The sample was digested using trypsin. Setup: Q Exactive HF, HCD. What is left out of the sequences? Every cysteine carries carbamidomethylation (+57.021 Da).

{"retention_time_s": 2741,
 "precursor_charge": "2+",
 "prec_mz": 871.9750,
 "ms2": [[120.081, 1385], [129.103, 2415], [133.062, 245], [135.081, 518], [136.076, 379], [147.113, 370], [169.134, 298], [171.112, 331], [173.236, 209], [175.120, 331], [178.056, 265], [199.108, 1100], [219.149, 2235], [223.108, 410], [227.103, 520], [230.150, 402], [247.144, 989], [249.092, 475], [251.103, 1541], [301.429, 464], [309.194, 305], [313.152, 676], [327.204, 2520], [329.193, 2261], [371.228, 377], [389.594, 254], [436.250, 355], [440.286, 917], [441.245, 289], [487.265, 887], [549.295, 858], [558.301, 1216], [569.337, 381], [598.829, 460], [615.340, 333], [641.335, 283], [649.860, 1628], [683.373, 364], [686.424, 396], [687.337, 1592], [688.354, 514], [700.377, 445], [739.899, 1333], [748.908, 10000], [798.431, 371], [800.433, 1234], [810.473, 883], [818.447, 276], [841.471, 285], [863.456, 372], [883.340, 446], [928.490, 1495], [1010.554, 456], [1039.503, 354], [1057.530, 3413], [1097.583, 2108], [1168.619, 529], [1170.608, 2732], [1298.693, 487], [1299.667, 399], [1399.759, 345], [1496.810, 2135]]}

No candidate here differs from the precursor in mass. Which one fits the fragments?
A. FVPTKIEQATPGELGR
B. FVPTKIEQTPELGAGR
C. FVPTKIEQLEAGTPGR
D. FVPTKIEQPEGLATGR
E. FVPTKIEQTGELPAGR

Answer: C
Looking at matched b and y ions, we get 15 for A, 14 for B, 18 for C, 14 for D and 14 for E.

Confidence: near certain, 99%
Marked peaks: immonium F (120.081), int PT-CO (171.112), y1 (175.120), int PT (199.108), a2 (219.149), int TK (230.150), b2 (247.144), int PTK-H2O (309.194), int GTPG (313.152), int PTK (327.204), y3 (329.193), int KIE (371.228), int PTKI (440.286), y5 (487.265), y6 (558.301), y12-NH3^2 (641.335), y12^2 (649.860), b6 (686.424), y7 (687.337), y13^2 (700.377), y14-H2O^2 (739.899), y14^2 (748.908), y15^2 (798.431), y8 (800.433), prec-NH3^2 (863.456), y9 (928.490), y10-H2O (1039.503), y10 (1057.530), b10-NH3 (1168.619), y11 (1170.608), y12 (1298.693), y13 (1399.759), y14 (1496.810)